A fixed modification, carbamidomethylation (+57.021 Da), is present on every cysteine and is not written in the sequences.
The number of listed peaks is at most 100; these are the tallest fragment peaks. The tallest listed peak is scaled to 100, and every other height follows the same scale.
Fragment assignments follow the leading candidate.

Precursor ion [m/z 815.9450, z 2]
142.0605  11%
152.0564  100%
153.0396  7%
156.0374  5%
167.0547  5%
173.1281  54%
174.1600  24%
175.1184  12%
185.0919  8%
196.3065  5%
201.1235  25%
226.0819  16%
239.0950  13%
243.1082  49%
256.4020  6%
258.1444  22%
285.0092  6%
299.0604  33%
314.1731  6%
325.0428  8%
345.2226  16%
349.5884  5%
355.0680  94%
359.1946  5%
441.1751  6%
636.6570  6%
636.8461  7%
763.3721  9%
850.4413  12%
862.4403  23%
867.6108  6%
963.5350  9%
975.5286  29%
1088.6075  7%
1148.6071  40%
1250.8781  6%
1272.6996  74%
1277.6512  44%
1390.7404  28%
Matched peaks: [(763.3721, "y7"), (862.4403, "y8 +V"), (975.5286, "y9 +L"), (1088.6075, "y10 +I"), (1272.6996, "y12 +PS"), (636.8461, "y12²⁺"), (201.1235, "b2 +SL"), (258.1444, "b3 +G"), (359.1946, "b4 +T"), (173.1281, "a2")]
Top candidate: SLGTPSILVNCAGITK
How sure: 0.90
Modified residues: only the fixed ones
Molecular formula: C70H123N19O23S
Calculated mass: 1629.8760 Da
Error: -0.3 ppm
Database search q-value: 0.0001
Taxon: Caenorhabditis elegans
Precursor neutral mass: 1629.875 Da
Residues whose order the peaks leave open: S1-L2, P5-S6, N10-K16

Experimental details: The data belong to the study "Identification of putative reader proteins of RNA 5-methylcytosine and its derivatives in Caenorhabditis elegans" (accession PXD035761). Derived from Caenorhabditis elegans. Conditions of this sample: material: whole worm lysate, RNA bait pulldown; time: gravid adult; medium: NGM plates with E. coli HB101. The peptides result from digestion with trypsin. Acquired on Q Exactive. These are deconvoluted peaks, so an ion of higher charge, the precursor included, can appear at its 1+ m/z.